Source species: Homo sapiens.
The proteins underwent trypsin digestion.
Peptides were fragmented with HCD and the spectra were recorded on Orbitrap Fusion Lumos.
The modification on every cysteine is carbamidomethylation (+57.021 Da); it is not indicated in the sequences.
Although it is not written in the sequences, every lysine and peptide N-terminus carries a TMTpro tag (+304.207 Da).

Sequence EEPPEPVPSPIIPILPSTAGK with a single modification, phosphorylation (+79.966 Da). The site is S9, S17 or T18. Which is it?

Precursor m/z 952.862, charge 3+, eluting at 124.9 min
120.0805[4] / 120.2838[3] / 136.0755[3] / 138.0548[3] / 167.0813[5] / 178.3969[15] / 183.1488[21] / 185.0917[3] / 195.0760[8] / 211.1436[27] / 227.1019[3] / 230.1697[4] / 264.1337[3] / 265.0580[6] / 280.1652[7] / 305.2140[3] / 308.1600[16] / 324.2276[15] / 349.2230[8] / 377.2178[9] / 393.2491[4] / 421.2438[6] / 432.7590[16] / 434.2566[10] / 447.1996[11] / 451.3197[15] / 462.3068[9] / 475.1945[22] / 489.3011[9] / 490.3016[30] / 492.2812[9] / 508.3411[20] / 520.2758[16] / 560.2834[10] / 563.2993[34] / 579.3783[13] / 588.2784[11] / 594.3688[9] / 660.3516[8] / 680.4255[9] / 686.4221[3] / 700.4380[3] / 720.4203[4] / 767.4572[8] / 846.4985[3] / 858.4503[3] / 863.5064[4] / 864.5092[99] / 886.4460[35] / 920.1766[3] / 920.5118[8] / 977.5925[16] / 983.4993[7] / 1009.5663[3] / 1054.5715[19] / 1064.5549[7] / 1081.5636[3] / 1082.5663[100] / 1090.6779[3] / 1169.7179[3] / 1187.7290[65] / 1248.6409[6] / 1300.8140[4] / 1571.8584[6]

Supporting ion data: y6 at 864.5092, y7 at 977.5925 and y9 at 1187.7290. Fit: S9, not S17. Looking at y6 at 864.5092, y7 at 977.5925 and y9 at 1187.7290, the match is with S9, not with T18. The site turns out to be S9: EEPPEPVPS[Phospho]PIIPILPSTAGK.

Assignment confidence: 0.99
Fragment matches:
167.0813: PS-H2O internal
183.1488: PI-CO internal
185.0917: PS internal
211.1436: PI internal
227.1019: EP internal
265.0580: PS[Phospho] internal
305.2140: tag ion
324.2276: PII internal
432.7590: y6^2
434.2566: b1
451.3197: y1
475.1945: PS[Phospho]PI internal
489.3011: y7^2
508.3411: y2
520.2758: PPEPV internal
563.2993: b2
579.3783: y3
588.2784: PS[Phospho]PII internal
594.3688: y9^2
660.3516: b3
680.4255: y4
767.4572: y5
846.4985: y6-H2O
858.4503: a5
864.5092: y6
886.4460: b5
977.5925: y7
983.4993: b6
1054.5715: a7
1064.5549: b7-H2O
1082.5663: b7
1090.6779: y8
1169.7179: y9-H2O
1187.7290: y9
1248.6409: b9-H3PO4
1300.8140: y10
1571.8584: b12-H3PO4